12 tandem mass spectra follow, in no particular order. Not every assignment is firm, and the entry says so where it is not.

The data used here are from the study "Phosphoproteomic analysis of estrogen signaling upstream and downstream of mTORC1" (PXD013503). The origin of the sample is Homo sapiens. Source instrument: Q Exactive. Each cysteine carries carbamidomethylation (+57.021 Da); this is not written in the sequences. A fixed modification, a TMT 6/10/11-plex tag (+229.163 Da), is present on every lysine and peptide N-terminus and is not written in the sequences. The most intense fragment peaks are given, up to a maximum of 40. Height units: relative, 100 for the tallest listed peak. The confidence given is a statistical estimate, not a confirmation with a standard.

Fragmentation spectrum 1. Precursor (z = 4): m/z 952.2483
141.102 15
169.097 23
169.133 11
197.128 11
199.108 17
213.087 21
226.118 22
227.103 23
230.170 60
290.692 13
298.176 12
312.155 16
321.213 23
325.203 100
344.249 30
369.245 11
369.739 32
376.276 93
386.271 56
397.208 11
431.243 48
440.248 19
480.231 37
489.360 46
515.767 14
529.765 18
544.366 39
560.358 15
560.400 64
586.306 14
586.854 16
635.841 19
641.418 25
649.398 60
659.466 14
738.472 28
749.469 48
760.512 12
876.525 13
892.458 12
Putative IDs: no confident match
Observed mass: 3804.964 Da

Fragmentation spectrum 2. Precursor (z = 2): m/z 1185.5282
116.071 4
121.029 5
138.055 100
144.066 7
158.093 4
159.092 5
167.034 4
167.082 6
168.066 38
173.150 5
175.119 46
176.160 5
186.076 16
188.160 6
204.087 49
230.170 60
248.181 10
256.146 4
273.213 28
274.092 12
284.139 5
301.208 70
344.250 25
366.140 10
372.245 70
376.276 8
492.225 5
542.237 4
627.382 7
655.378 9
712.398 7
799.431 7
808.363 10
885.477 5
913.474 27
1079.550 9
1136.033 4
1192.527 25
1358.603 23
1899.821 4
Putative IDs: none found
Observed mass: 2369.042 Da

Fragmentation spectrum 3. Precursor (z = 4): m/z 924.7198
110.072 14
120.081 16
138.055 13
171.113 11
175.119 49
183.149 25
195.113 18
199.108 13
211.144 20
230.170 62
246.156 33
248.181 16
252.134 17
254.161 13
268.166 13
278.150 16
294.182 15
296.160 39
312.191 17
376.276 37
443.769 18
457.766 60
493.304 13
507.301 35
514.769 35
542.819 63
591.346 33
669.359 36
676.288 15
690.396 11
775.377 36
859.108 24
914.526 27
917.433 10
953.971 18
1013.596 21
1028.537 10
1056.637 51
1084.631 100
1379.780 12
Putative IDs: unknown
Observed mass: 3694.850 Da

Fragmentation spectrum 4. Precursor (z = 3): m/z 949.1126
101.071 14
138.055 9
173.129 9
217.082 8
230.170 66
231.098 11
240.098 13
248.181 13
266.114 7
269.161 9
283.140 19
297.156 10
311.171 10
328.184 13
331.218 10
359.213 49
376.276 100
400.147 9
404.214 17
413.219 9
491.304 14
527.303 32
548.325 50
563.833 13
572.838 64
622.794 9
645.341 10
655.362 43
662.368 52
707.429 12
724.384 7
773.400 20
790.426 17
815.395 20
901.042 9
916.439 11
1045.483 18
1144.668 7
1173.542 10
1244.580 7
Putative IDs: unknown
Observed mass: 2844.316 Da

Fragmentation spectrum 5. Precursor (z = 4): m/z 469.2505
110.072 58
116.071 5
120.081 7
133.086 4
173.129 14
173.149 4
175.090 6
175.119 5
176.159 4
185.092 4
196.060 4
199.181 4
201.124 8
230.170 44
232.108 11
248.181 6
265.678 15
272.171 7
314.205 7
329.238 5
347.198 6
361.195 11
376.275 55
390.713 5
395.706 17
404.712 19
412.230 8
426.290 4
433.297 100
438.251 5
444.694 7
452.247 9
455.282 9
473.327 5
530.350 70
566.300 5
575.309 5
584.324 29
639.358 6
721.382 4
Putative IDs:
#1 VGS[Phospho]EHSLLDPPGK | fairly confident, 95%
PTMs: phosphorylation on S3; Molecular formula: C74[13C]8H135N18[15N]2O27P; Monoisotopic mass: 1872.9752 Da; Precursor error: -1.2 ppm; From protein: Erbin (ERBIN, Q96RT1); Taxon: Homo sapiens; Observed mass: 1872.973 Da
Assignments:
y2 433.297
y3 530.350
imm(H) 110.072
y1 376.275
tag ion 230.170
b4-H3PO4 584.324
b6-H3PO4++ 404.712
y3++ 265.678
int SL-CO 173.129
b5-H3PO4++ 361.195
b3-H3PO4 455.282
int SL 201.124
y4++ 314.205
b6-H2O++ 444.694
b9-H3PO4++ 575.309
b1 329.238
b5-H3PO4 721.382

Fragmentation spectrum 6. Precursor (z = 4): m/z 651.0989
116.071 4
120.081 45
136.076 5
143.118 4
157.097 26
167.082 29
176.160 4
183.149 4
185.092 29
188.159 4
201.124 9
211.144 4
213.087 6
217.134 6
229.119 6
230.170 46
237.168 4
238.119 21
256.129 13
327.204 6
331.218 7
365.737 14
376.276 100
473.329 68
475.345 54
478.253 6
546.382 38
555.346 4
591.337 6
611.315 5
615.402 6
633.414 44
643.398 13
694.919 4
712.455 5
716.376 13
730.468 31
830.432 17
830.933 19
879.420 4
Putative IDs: no confident match
Observed mass: 2600.366 Da

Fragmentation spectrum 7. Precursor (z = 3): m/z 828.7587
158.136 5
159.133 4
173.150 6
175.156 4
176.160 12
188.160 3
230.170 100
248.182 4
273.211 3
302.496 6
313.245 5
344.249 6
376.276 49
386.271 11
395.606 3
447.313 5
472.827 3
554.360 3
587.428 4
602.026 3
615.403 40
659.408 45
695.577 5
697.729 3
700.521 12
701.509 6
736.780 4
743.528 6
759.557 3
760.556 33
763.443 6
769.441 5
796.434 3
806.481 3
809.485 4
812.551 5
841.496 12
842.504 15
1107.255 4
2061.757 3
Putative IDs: not identified
Observed mass: 2483.254 Da

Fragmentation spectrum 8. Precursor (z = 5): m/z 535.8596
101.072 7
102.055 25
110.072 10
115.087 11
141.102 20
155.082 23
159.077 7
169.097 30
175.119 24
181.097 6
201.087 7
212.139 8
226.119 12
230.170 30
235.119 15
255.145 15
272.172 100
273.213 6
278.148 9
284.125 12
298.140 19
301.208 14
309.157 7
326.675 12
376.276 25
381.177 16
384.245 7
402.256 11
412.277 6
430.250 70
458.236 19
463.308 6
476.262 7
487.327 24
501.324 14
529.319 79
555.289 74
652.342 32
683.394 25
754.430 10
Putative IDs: unassigned
Observed mass: 2674.262 Da

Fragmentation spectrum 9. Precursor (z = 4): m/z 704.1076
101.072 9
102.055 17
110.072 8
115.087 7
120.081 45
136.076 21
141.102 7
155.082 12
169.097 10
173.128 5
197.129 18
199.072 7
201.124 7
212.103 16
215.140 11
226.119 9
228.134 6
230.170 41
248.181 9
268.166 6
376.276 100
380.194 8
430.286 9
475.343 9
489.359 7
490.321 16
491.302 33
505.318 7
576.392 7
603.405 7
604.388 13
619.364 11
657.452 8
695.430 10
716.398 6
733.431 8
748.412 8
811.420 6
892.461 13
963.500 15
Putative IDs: unknown
Observed mass: 2812.401 Da

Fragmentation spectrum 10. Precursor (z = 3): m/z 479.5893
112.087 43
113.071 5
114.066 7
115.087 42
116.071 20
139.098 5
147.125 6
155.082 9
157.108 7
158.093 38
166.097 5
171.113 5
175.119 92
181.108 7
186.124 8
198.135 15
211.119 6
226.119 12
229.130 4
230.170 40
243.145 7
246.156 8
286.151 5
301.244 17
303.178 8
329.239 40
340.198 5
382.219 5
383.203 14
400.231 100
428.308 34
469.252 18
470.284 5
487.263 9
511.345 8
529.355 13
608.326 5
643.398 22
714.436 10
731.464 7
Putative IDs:
#1 VVTNARS[Phospho]PGAR | confident, 99%
PTMs: phosphorylation on S7; Molecular formula: C54[13C]4H103N19[15N]O20P; Monoisotopic mass: 1435.7500 Da; Precursor error: -2.7 ppm; Observed mass: 1435.746 Da
Assignments:
y4 400.231
y1 175.119
imm(R-NH3) 112.087
b1 329.239
tag ion 230.170
y1-NH3 158.093
b2 428.308
b4 643.398
y5-H3PO4 469.252
a1 301.244
y4-NH3 383.203
b3 529.355
int PGA 226.119
b5 714.436
int PG 155.082
y3 303.178
b3-H2O 511.345
y2 246.156
y1-H2O 157.108
y4-H2O 382.219
b7-H3PO4++ 470.284
y3-NH3 286.151
y2-NH3 229.130

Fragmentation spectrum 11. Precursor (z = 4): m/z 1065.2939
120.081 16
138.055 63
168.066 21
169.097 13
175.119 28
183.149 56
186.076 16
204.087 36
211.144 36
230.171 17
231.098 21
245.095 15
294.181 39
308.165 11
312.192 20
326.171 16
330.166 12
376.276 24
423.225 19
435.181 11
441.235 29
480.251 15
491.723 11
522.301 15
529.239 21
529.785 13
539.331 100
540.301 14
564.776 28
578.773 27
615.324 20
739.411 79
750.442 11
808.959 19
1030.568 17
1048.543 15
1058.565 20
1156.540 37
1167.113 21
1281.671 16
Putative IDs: not identified
Observed mass: 4257.146 Da

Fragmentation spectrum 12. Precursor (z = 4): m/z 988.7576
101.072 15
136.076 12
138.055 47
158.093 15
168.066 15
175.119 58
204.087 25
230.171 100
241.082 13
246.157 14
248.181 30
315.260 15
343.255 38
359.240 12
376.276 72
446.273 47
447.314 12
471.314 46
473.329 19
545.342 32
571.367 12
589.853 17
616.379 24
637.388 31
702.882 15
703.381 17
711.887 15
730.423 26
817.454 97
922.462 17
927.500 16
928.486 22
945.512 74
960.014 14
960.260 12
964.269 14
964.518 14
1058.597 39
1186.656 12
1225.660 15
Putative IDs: no reliable match
Observed mass: 3951.001 Da